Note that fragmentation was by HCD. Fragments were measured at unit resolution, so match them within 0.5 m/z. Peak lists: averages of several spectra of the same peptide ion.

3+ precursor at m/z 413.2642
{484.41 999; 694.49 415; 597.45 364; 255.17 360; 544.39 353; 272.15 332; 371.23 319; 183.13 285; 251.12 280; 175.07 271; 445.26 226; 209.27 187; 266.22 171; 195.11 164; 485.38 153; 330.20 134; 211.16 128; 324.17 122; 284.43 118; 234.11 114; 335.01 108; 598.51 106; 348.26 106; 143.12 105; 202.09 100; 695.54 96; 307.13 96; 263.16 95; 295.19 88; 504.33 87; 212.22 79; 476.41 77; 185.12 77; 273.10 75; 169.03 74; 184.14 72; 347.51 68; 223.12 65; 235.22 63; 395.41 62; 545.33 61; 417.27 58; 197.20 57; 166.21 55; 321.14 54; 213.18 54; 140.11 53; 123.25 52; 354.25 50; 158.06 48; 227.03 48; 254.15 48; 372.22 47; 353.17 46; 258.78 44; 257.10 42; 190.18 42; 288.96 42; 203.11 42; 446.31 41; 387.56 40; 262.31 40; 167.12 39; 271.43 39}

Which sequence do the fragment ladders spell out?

With a charge of 3+, the precursor at m/z 413.2642 amounts to 1236.771 Da as a neutral molecule.

y series, read from the C-terminus, starting from water plus a proton (19.018):
y1 175.07: +156.05 = R
y2 272.15: +97.08 = P
y3 371.23: +99.08 = V
y4 484.41: +113.18 = L/I
y5 597.45: +113.04 = L/I
y6 694.49: +97.04 = P
What remains between the final y ion and the whole peptide (MH+)? 543.29 = unidentified residues

b ladder from the N-terminus, baseline proton = 1.007:
b2 251.12: +250.11 = a gap that could be C + F, or C + M(+15.99), or H + L/I, or S + Y
b3 348.26: +97.14 = P
b4 445.26: +97.00 = P
b5 544.39: +99.13 = V

What the steps support is [250.11]PPVPLLVPR; they leave the rest open. Each L may be isoleucine.

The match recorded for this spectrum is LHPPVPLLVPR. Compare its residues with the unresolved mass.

250.11: LH, 250.143 by calculation
Whole peptide: calculated 1236.771 Da, measured 1236.771.

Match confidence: 99%
Fragment annotation:
| m/z | ion |
|---|---|
| 175.07 | y1 |
| 272.15 | y2 |
| 371.23 | y3 |
| 484.41 | y4 |
| 597.45 | y5 |
| 694.49 | y6 |
| 251.12 | b2 |
| 348.26 | b3 |
| 445.26 | b4 |
| 544.39 | b5 |
| 158.06 | y1-NH3 |
| 254.15 | y2-H2O |
| 255.17 | y2-NH3 |
| 354.25 | y3-NH3 |
| 330.20 | b3-H2O |
| 372.22 | y3 13C |
| 446.31 | b4 13C |
| 485.38 | y4 13C |
| 545.33 | b5 13C |
| 598.51 | y5 13C |
| 695.54 | y6 13C |